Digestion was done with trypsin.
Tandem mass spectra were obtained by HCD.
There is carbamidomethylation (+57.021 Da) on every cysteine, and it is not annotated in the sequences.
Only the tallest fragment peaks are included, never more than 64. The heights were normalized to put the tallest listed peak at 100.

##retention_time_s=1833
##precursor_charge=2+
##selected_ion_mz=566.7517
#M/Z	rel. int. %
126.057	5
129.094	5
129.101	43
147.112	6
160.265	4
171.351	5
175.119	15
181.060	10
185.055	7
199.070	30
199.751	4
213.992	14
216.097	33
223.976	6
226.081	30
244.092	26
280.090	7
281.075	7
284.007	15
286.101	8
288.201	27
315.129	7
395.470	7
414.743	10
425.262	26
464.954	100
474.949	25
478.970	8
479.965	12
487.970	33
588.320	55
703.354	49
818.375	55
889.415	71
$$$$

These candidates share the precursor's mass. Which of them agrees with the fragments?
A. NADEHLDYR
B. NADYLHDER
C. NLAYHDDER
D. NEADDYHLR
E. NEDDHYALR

NEADDYHLR, labeled D.

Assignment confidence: 0.99
Annotation: [(175.12, "y1"), (288.20, "y2"), (425.26, "y3"), (588.32, "y4"), (703.35, "y5"), (818.38, "y6"), (889.42, "y7"), (244.09, "b2"), (315.13, "b3"), (226.08, "b2-H2O"), (216.10, "a2")]